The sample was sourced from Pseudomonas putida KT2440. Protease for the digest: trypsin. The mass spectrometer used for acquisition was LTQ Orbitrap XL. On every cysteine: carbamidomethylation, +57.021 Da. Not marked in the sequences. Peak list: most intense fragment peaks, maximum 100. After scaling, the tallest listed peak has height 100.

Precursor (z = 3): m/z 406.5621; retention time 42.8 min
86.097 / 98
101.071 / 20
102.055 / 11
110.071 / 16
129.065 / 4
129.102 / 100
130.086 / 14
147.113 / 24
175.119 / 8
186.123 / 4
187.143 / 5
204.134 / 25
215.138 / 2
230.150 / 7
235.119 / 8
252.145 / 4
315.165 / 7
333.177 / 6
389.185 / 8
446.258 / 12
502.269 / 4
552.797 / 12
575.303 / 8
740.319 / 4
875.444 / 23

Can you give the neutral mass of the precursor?
1216.664 Da, found by subtracting 1.00728 from the m/z and multiplying the difference by 3.

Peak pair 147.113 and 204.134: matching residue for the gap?
The gap comes to 57.021. The residue that fits is glycine (G), residue mass 57.021.

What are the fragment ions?
147.113 y1 +K
204.134 y2 +G
333.177 y3 +E
446.258 y4 +I
575.303 y5 +E
875.444 y8 +SNV
502.269 y9^2 +K
552.797 y10^2 +T
215.138 b2 +IT
129.102 y1-H2O
130.086 y1-NH3
186.123 y2-H2O
315.165 y3-H2O
187.143 a2
230.150 internal-TK
86.097 imm(L/I)
102.055 imm(E)

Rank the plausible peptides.
ITKSNVEIEGK - 0.99